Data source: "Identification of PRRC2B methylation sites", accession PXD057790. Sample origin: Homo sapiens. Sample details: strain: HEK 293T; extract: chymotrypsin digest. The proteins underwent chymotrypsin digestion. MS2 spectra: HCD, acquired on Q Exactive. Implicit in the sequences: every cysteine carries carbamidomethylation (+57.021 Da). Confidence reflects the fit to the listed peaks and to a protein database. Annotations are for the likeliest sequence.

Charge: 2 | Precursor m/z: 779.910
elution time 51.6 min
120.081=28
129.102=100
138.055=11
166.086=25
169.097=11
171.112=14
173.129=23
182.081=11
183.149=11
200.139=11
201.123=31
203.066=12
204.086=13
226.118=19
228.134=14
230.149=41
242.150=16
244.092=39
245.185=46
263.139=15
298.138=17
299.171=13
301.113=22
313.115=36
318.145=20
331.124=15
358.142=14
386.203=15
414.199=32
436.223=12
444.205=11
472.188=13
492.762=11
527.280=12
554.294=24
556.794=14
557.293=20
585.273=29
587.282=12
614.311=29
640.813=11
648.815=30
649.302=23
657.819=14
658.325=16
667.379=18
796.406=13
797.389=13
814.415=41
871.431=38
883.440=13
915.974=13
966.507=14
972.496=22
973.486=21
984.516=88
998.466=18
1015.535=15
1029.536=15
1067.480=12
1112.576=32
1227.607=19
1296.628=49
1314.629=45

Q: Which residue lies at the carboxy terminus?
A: L/I = leucine or isoleucine.

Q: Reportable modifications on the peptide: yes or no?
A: Nope.

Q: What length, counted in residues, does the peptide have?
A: Peptide length = 14 residues.

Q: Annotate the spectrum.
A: 245.185 y2, 230.149 b2, 587.282 b5, 814.415 b7, 871.431 b8, 436.223 b8^2, 984.516 b9, 492.762 b9^2, 1112.576 b10, 556.794 b10^2, 1227.607 b11, 614.311 b11^2, 1314.629 b12, 657.819 b12^2, 557.293 y5-H2O, 796.406 b7-H2O, 797.389 b7-NH3, 966.507 b9-H2O, 1296.628 b12-H2O, 648.815 b12-H2O^2, 649.302 b12-NH3^2, 171.112 internal-IG, 173.129 internal-SL-CO, 200.139 internal-NI-CO, 201.123 internal-SL, 203.066 internal-DS, 228.134 internal-NI, 242.150 internal-LQ, 244.092 internal-EN, 299.171 internal-GLQ, 313.115 internal-QDS-H2O, 331.124 internal-QDS, 358.142 internal-PME, 414.199 internal-ENIG, 444.205 internal-LQDS, 472.188 internal-PMEN, 585.273 internal-PMENI, 658.325 b12^2 isotope

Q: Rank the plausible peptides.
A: KTPMENIGLQDSLL
Confidence in the match: 99%

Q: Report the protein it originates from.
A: DNA replication licensing factor MCM3 (MCM3, P25205), residues 463 to 476.

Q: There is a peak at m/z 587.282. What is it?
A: Ion b5 is the peak at m/z 587.282: the first 5 residues (KTPME), charge 1+.